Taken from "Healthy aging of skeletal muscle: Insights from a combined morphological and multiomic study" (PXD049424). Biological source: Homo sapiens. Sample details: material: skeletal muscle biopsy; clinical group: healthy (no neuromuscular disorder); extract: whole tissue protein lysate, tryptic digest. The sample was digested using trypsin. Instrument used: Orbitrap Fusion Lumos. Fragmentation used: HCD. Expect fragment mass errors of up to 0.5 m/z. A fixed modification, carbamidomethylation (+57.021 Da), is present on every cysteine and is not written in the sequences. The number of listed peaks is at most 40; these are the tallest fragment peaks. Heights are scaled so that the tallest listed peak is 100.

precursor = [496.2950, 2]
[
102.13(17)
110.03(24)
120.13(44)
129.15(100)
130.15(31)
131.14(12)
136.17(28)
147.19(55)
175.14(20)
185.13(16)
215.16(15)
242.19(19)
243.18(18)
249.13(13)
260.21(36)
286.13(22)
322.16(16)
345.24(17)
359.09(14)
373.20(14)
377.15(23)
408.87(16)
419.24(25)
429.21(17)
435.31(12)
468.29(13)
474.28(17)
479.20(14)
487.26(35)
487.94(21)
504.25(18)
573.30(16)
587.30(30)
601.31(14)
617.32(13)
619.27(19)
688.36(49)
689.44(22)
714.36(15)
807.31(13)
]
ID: [Formyl]-FKDTVILK
How sure: good
Other contenders: none
Mods: formylation on the N-terminus
Monoisotopic mass: 990.5750 Da
Precursor mass error: +0.5 ppm
Matched intensity: 54%
Cleavages seen: 6 of 7
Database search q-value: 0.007
From protein: Titin (TTN, Q8WZ42)
Taxon: Homo sapiens
Precursor neutral mass: 990.575 Da
Order taken from the database: T4-V5
Fragment annotation:
[
102.13(17) (?)
110.03(24) (?)
120.13(44) (F immonium)
129.15(100) (y1-H2O)
130.15(31) (?)
131.14(12) (?)
136.17(28) (?)
147.19(55) (y1)
175.14(20) (?)
185.13(16) (?)
215.16(15) (?)
242.19(19) (y2-H2O)
243.18(18) (?)
249.13(13) (?)
260.21(36) (y2)
286.13(22) (b2-H2O)
322.16(16) (?)
345.24(17) (?)
359.09(14) (?)
373.20(14) (y3)
377.15(23) (?)
408.87(16) (y7++)
419.24(25) (b3)
429.21(17) (?)
435.31(12) (?)
468.29(13) (?)
474.28(17) (?)
479.20(14) (?)
487.26(35) (precursor-H2O++)
487.94(21) (?)
504.25(18) (?)
573.30(16) (y5)
587.30(30) (?)
601.31(14) (b5-H2O)
617.32(13) (?)
619.27(19) (b5)
688.36(49) (y6)
689.44(22) (y6 isotope)
714.36(15) (b6-H2O)
807.31(13) (?)
]